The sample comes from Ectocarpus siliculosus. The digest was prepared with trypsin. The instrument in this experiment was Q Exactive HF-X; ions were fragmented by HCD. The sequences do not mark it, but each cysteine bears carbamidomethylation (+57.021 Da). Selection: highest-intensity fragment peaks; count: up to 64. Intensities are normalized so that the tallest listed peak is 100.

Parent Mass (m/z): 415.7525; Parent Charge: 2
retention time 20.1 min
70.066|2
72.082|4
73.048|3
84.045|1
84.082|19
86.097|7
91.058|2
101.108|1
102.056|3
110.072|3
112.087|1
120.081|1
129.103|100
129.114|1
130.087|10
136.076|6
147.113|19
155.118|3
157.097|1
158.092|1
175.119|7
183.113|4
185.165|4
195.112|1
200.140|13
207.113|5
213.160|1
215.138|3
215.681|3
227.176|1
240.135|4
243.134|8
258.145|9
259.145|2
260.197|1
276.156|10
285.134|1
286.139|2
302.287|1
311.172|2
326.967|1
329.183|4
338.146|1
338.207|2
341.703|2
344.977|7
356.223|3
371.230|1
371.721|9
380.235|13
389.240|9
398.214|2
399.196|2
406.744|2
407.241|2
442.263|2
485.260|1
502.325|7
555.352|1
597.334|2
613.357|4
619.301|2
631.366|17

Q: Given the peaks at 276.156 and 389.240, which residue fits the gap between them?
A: The spacing comes out at 113.084. That corresponds to leucine or isoleucine (L/I), residue mass 113.084.

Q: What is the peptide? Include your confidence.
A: AKEILEK
Reliability: high, 85%
Not ruled out: AKELLEK (very low, 15%)
I/L variants: identical fragment masses.

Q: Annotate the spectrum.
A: 129.103 [y1-H2O] | 84.082 [immonium K-NH3] | 147.113 [y1] | 631.366 [y5] | 380.235 [y6^2] | 200.140 [b2] | 276.156 [y2] | 130.087 [y1-NH3] | 389.240 [y3] | 258.145 [y2-H2O] | 371.721 [y6-NH3^2] | 86.097 [immonium L/I] | 502.325 [y4] | 613.357 [y5-H2O] | 329.183 [b3] | 183.113 [b2-NH3] | 102.056 [immonium E] | 311.172 [b3-H2O] | 407.241 [precursor-NH3^2] | 442.263 [b4] | 406.744 [precursor-H2O^2] | 101.108 [immonium K] | 485.260 [int EILE] | 371.230 [y3-H2O] | 84.045 [immonium E-H2O] | 555.352 [b5]

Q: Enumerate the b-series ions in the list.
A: b2, b3, b4 and b5.

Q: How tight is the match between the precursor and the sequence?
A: Theory gives m/z 415.7527; the error is then -0.6 ppm.

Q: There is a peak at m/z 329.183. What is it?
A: Peak at m/z 329.183, assigned b3: the first 3 residues (AKE), charge 1+.